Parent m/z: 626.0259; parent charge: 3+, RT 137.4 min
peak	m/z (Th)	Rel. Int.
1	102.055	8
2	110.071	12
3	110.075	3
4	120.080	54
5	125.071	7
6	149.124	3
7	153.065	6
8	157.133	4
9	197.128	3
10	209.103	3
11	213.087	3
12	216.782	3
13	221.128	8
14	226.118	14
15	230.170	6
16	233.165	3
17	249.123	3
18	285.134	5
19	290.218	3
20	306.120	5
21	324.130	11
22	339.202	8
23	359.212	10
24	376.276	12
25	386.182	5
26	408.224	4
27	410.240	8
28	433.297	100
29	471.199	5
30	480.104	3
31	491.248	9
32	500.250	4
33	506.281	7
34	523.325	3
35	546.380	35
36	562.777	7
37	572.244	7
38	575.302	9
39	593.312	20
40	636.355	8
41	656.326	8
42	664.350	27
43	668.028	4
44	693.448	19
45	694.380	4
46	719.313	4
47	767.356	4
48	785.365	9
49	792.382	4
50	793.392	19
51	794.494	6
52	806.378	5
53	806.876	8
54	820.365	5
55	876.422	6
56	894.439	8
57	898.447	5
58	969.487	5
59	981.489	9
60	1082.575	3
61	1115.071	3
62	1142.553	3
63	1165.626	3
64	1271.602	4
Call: IAPQLSTEELTFLGK[TMT6plex]
Assignment confidence: very high, 99%
Could also be: none close
Monoisotopic mass: 1875.0556 Da
Precursor mass error: +0.1 ppm
Bond coverage: 8 of 14
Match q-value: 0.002
From protein: Albumin domain-containing protein (AFM, A0ABI7XFI2)
Protein positions: 438-452
Protein's organism: Felis catus
Measured neutral mass: 1875.056 Da
Fragment annotation: y1 +K[TMT6plex] 376.276, y2 +G 433.297, y3 +L 546.380, y4 +F 693.448, y5 +T 794.494, b4 410.240, b5 +L 523.325, b9 969.487, b10 +L 1082.575, b7-NH3 694.380, a2 157.133, internal TF-CO 221.128, internal PQ 226.118, internal TF 249.123, internal PQL 339.202, internal ELTF 491.248, internal PQLSTE 656.326, E immonium 102.055, F immonium 120.080, cleaved tag 230.170

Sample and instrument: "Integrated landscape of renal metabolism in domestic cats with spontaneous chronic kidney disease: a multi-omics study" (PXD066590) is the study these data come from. The sample comes from Felis catus. Conditions of this sample: material: kidney medulla. Protease for the digest: trypsin. The instrument in this experiment was Orbitrap Fusion Lumos.